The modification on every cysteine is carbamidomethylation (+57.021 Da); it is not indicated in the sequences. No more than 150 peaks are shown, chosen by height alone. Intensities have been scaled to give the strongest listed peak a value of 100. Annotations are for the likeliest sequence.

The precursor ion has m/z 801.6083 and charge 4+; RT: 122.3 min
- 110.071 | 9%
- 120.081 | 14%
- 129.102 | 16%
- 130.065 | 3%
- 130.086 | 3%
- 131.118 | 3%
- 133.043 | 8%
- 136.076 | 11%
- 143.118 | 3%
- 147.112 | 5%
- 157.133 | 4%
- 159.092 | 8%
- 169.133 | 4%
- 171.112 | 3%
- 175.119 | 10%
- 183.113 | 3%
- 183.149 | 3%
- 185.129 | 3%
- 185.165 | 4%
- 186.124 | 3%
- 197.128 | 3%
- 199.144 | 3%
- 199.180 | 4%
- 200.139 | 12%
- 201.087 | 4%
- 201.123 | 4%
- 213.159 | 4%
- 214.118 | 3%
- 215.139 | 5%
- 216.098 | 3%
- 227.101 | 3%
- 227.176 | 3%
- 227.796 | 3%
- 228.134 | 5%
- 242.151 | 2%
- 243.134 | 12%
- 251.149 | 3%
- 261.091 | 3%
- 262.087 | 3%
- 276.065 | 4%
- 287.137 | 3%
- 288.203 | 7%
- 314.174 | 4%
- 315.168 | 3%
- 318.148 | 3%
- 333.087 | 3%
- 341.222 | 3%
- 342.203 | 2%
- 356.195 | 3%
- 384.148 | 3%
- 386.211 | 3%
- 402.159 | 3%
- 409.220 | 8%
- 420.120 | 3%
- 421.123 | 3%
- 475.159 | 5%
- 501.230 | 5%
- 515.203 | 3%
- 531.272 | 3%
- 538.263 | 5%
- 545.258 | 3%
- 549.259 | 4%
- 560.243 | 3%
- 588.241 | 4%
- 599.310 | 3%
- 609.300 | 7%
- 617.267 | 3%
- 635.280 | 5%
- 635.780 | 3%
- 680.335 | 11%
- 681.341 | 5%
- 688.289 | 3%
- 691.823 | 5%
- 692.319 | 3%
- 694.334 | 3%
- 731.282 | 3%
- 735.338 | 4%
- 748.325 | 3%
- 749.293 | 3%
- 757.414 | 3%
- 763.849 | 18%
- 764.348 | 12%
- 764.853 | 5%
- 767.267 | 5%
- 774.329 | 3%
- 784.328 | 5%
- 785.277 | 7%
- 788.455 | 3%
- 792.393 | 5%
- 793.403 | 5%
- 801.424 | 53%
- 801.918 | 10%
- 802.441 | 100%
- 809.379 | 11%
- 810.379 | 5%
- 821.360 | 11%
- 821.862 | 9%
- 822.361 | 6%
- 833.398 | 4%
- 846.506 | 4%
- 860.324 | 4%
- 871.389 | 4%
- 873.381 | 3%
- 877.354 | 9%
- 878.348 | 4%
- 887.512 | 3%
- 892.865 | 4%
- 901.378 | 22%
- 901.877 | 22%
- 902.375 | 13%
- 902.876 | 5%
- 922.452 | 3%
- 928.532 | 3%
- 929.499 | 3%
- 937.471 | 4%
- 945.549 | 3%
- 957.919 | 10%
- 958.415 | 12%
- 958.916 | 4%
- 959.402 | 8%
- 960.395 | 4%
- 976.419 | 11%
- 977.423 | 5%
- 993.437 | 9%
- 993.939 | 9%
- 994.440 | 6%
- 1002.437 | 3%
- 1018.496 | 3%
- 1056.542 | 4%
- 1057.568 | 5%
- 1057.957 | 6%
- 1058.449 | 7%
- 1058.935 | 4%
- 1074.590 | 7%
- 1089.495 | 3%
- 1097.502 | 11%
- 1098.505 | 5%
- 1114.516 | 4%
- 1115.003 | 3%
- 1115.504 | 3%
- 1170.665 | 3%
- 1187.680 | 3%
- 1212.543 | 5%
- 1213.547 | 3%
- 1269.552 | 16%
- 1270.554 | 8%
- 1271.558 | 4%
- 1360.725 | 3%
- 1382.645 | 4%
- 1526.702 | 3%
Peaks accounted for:
y1+	175.119
y3+	409.220
y4+	538.263
y5+	609.300
y6+	680.335
y7+	809.379
y8+	937.471
y9+	1097.502
y9++	549.259
y10+	1212.543
y11+	1269.552
y11++	635.280
y12+	1382.645
y12++	691.823
y13++	735.338
y14+	1526.702
y14++	763.849
y15++	821.360
y16++	901.378
y17++	957.919
y18++	993.437
y19++	1057.957
b2+	228.134
b3+	356.195
b5+	617.267
b7+	877.354
b8+	976.419
b9+	1089.495
y16-NH3++	892.865
b6-NH3+	731.282
b7-NH3+	860.324
b8-NH3+	959.402
a2+	200.139
int LG-CO	143.118
int AL-CO	157.133
int LG	171.112
int SL-H2O	183.113
int AL	185.129
int VL-CO	185.165
int EA	201.087
int SL	201.123
int VL	213.159
int LE-CO	215.139
int LQ	242.151
int LE	243.134
int ME	261.091
int TC	262.087
int CD	276.065
int GSLG	315.168
int CDG	333.087
int EVL	342.203
int CDGS	420.120
int CME	421.123
Imm-C(cam)	133.043
Imm-Y	136.076
y11++ isotope	635.780
y6+ isotope	681.341
y12++ isotope	692.319
y14++ isotope	764.348
y14++ 2nd isotope	764.853
y7+ isotope	810.379
y15++ isotope	821.862
y15++ 2nd isotope	822.361
y16++ isotope	901.877
y16++ 2nd isotope	902.375
y16++ 3rd isotope	902.876
y17++ isotope	958.415
y17++ 2nd isotope	958.916
b8+ isotope	977.423
y18++ isotope	993.939
y18++ 2nd isotope	994.440
y9+ isotope	1098.505
y10+ isotope	1213.547
y11+ isotope	1270.554
y11+ 2nd isotope	1271.558
Possible sequences:
* NLQTCMEVLEALCDGSLGDCKEAAEAYR (very high, 99%)
Calculated monoisotopic mass: 3202.4039 Da | Share of listed intensity explained: 52% | Protein match: N-alpha-acetyltransferase 15, NatA auxiliary subunit (Naa15, Q80UM3) | Residues: 797-824 | Species: Mus musculus | Precursor neutral mass: 3202.404 Da | Order taken from the database: N1-L2, T4-C5, M6-E7, A26-Y27

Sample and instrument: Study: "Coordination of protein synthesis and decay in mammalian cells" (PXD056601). Sample: Mus musculus. Protease: trypsin. Note that the data were acquired on Orbitrap Exploris 480 with HCD fragmentation.